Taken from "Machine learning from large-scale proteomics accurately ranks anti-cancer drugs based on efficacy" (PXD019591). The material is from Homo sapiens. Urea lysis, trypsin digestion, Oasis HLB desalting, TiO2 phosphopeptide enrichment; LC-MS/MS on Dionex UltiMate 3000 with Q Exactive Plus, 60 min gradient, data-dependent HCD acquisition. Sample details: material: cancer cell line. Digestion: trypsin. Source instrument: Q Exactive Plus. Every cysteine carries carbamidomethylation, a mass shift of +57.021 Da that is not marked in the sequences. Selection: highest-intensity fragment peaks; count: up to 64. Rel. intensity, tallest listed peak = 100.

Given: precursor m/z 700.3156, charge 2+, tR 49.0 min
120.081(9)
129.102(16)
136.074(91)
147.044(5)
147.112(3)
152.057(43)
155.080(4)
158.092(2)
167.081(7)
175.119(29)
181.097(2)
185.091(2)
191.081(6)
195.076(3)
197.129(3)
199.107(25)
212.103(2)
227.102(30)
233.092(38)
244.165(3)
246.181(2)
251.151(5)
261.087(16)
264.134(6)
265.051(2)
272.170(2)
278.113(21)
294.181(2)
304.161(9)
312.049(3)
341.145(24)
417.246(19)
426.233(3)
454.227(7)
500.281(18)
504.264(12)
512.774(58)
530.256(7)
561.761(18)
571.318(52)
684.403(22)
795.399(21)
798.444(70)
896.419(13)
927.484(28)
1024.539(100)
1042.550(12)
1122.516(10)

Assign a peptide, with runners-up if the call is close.
YNPENLAT[Phospho]LER - 99%

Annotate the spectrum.
175.119,y1
304.161,y2
417.246,y3
896.419,y7
1122.516,y9
561.761,y9++
278.113,b2
158.092,y1-NH3
500.281,y4-H3PO4
571.318,y5-H3PO4
684.403,y6-H3PO4
798.444,y7-H3PO4
927.484,y8-H3PO4
1024.539,y9-H3PO4
512.774,y9-H3PO4++
261.087,b2-NH3
199.107,internal PE-CO
212.103,internal NP
227.102,internal PE
341.145,internal NPE
454.227,internal PENL
136.074,immonium Y

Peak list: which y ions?
y1, y2, y3, y7 and y9.